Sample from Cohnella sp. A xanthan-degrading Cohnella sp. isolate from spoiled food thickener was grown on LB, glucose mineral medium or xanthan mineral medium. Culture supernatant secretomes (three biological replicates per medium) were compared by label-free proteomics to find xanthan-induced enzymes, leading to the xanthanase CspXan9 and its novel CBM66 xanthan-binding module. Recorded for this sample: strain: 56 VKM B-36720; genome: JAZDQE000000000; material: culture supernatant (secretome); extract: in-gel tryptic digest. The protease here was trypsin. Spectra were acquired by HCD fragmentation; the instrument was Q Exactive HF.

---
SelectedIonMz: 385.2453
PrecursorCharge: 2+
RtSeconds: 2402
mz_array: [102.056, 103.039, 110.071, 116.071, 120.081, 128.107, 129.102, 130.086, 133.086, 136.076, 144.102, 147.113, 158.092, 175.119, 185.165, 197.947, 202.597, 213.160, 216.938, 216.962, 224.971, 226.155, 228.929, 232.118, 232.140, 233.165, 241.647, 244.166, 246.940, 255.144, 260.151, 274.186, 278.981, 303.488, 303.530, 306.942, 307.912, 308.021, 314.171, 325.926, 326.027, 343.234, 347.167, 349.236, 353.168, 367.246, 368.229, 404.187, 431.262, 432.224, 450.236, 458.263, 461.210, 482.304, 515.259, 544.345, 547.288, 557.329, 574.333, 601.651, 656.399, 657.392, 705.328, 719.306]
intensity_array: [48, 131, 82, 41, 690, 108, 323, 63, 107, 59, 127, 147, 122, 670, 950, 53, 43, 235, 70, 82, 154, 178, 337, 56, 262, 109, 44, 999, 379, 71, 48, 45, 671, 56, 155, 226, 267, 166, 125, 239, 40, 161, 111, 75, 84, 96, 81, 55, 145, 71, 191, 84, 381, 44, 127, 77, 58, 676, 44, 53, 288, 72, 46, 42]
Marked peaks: 147.113 y1 +K, 244.166 y2 +P, 343.234 y3 +V, 458.263 y4 +D, 557.329 y5 +V, 656.399 y6 +V, 213.160 b2 +IV, 129.102 y1-H2O, 130.086 y1-NH3, 226.155 y2-H2O, 185.165 a2, 314.171 VVD internal
Peptide: IVVDVPK (almost certain, 99%)
Modifications: none | Molecular formula: C36H64N8O10 | Theoretical neutral mass: 768.4745 Da | Matched intensity: 36% | Bonds covered: 6 of 6 | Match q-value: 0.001 | Protein: N-acetylmuramoyl-L-alanine amidase (KB449_11295, A0ABT6TI73) | Residues: 236-242